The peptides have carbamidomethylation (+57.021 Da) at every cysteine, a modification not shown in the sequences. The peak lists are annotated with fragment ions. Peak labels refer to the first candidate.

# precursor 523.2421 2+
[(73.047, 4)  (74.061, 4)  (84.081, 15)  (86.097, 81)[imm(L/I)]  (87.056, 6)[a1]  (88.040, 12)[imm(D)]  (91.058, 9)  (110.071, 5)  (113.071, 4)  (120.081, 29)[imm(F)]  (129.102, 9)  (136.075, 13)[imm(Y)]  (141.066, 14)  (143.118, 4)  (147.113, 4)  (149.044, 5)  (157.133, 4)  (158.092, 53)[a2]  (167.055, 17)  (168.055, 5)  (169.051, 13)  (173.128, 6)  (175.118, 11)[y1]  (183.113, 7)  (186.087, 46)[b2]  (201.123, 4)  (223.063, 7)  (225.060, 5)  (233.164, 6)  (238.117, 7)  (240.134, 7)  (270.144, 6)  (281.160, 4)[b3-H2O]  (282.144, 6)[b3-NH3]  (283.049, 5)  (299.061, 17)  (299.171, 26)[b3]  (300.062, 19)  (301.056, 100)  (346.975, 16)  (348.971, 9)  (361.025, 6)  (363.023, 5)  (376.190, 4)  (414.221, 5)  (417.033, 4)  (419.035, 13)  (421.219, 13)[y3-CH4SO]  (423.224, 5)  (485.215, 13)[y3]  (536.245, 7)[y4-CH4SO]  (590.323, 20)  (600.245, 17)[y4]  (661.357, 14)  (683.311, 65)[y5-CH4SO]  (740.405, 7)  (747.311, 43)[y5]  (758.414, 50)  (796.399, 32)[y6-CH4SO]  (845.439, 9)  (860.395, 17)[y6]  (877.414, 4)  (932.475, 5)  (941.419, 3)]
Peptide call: NAIFDYM[Oxidation]R
ID confidence: 99%
Alternative assignments: none close
Mods: oxidation on M7
Molecular formula: C46H68N12O14S
Theoretical neutral mass: 1044.4699 Da
Error: -0.2 ppm
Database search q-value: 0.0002
From protein: Amino acid/amide ABC transporter substrate-binding protein, HAAT family (SAMN05444388_105126, A0A1M5NUA1)
Measured neutral mass: 1044.470 Da
Residues the ladder does not order: N1-A2, Y6-M7

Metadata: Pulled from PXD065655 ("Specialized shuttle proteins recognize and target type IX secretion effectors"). The analysed material came from Flavobacterium johnsoniae. Recorded for this sample: strain: CJ1827 (streptomycin-resistant derivative of ATCC 17061); material: cell lysate; medium: Casitone Yeast Extract (CYE); extract: anti-GFP co-immunoprecipitation after DSSO cross-linking. Proteolysis was carried out with trypsin. The instrument was Q Exactive Plus. Processing: isotope clusters collapsed and converted to charge 1; other peaks left as measured.